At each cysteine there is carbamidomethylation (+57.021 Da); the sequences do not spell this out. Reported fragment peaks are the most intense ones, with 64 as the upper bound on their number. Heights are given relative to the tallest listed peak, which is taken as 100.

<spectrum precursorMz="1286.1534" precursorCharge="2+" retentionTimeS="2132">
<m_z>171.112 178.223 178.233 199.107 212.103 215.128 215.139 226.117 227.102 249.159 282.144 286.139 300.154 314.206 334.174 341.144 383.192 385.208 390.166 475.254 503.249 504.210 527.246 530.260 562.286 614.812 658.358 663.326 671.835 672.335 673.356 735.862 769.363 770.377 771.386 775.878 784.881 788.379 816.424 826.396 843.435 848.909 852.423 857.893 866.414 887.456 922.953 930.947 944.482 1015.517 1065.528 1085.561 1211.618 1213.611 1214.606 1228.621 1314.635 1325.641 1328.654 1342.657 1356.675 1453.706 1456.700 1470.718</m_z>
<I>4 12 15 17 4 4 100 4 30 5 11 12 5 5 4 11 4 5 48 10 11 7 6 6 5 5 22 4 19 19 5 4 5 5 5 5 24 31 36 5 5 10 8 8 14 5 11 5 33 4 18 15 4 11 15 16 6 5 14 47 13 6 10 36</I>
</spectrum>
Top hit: GAPPSTFKGTPTAE(me)NPEYLGLDVPV, outside chance
Neutral mass: 2570.292 Da
Peak identities: y2 215.139; y3 314.206; b3 226.117; b9 843.435; b10 944.482; b13 1213.611; b14 1356.675; b15 1470.718; b15(2+) 735.862; b17(2+) 848.909; b16-NH3(2+) 775.878; int(PPS) 282.144; int(PST) 286.139; int(TPT) 300.154; int(YLG) 334.174; int(NPE) 341.144; int(PPST) 383.192; int(GLDV) 385.208; int(PEY) 390.166; int(PEYL) 503.249; int(NPEY) 504.210; int(PTAE(me)N) 527.246; int(PPSTF) 530.260; int(PPSTFK) 658.358; int(PEYLGL) 673.356; b13 13C 1214.606

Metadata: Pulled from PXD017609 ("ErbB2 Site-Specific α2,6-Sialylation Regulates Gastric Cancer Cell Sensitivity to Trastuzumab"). The sample comes from Homo sapiens. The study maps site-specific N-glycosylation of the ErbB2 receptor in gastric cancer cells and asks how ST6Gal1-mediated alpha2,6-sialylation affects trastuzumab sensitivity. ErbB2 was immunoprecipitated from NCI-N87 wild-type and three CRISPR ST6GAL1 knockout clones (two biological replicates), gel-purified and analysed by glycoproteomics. Recorded for this sample: material: ErbB2 immunoprecipitate, gel band. The protease used was trypsin. Mass spectrometer Orbitrap Fusion, fragmentation HCD.